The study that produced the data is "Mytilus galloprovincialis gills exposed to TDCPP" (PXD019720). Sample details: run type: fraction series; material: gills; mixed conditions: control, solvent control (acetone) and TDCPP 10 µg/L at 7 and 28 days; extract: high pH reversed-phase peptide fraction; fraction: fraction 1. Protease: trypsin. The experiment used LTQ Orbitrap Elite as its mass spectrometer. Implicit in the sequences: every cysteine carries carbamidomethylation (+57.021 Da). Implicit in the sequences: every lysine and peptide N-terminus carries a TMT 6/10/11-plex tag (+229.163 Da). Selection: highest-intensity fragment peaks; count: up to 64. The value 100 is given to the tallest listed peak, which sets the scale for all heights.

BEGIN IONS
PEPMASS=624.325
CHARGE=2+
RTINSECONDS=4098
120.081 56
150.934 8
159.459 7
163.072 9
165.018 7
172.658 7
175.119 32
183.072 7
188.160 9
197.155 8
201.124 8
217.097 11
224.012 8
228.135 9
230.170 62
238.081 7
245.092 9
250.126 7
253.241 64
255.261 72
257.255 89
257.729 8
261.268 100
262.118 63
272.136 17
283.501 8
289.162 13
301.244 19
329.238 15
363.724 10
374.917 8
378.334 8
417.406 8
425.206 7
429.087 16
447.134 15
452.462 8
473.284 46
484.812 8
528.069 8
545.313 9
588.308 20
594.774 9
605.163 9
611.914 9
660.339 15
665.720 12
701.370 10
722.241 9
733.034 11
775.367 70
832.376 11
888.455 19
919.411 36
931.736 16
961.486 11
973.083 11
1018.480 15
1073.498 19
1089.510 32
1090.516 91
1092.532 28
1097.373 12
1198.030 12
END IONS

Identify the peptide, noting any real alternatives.
VSEDDLANR
Certainty: high

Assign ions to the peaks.
175.12 is y1, 230.17 is tag ion, 272.14 is y2-NH3, 289.16 is y2, 301.24 is a1, 329.24 is b1, 447.13 is internal SEDD, 473.28 is y4, 545.31 is b3, 588.31 is y5, 660.34 is b4, 775.37 is b5, 832.38 is y7, 888.46 is b6, 919.41 is y8

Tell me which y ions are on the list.
y1, y2, y4, y5, y7 and y8.

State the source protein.
protein-lysine 6-oxidase (MGAL_10B037768, A0A8B6BYT0), residues 373 to 381.